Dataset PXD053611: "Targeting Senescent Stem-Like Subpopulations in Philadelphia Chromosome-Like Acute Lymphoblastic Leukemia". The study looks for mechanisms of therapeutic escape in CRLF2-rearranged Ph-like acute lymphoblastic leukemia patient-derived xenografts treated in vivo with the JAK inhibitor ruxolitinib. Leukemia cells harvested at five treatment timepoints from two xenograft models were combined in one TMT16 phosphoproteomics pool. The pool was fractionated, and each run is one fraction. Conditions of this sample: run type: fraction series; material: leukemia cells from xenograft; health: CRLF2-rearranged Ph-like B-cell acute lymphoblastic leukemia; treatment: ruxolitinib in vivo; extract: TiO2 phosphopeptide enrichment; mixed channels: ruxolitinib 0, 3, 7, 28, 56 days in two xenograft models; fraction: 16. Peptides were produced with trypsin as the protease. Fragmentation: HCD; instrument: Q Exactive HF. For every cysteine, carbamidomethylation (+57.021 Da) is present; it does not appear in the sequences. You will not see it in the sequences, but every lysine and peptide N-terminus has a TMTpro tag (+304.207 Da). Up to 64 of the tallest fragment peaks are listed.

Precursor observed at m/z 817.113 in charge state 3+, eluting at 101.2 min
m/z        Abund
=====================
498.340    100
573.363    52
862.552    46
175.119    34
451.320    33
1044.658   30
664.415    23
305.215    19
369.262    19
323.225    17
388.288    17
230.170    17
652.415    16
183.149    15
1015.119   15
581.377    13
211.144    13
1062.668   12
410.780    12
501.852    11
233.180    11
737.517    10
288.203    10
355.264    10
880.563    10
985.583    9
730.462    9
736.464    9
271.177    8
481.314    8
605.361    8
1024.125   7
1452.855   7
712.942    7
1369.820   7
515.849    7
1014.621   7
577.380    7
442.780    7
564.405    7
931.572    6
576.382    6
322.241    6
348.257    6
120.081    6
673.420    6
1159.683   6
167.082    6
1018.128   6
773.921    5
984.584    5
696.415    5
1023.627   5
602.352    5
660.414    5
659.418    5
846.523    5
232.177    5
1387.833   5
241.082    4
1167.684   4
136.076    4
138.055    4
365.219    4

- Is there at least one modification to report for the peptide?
  Modified: yes (oxidation on M2, phosphorylation on S7 and phosphorylation on T11).

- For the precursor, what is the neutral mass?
  M = (m/z − 1.00728) × 3 = 2448.317 Da.

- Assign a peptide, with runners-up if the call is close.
  KM(ox)PLDLS(ph)PLAT(ph)PIIR 99%

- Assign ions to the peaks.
  498.340 y4 | 862.552 y8-98 | 175.119 y1 | 305.215 whole tag | 369.262 b1^2+ | 652.415 y6-98 | 581.377 y5-98 | 737.517 b1 | 288.203 y2 | 271.177 y2-17 | 481.314 y4-17 | 605.361 b5^2+ | 442.780 b2^2+ | 696.415 b7-98^2+

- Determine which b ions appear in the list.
  b1, b2 and b5.